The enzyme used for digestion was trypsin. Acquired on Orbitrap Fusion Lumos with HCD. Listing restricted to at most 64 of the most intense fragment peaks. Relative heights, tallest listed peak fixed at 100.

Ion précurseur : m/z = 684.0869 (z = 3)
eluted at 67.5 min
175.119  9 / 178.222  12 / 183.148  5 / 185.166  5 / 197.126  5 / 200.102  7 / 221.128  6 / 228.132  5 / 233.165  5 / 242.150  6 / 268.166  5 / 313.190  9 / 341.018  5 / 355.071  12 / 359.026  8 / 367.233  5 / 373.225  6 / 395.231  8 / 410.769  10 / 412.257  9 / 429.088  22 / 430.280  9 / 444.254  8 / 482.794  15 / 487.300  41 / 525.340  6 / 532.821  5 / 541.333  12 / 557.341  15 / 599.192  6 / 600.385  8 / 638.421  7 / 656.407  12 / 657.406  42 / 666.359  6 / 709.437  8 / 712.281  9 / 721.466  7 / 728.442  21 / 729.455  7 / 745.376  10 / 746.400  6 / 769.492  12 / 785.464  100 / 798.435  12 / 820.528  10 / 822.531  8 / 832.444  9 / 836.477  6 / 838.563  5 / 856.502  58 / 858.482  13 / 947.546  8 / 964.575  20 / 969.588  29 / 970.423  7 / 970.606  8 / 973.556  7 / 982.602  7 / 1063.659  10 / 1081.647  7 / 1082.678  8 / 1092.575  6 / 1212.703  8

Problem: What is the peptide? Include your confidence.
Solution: QALVLLTVSGVLAGAGLGAALR
ID confidence: 0.99

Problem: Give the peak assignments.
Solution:
175.119	y1
200.102	b2
228.132	int(GLG)
242.150	int(LAG)
313.190	b3
395.231	b4-NH3
412.257	b4
430.280	y4
487.300	y5
525.340	b5
600.385	y6
638.421	b6
657.406	y7
721.466	b7-H2O
728.442	y8
785.464	y9
820.528	b8-H2O
856.502	y10
964.575	b10-H2O
969.588	y11
982.602	b10
1063.659	b11-H2O
1081.647	b11
1212.703	y14

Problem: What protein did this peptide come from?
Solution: Neutral amino acid transporter A (SLC1A4, P43007), residues 42 to 63.

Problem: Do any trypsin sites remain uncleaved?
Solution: No missed sites.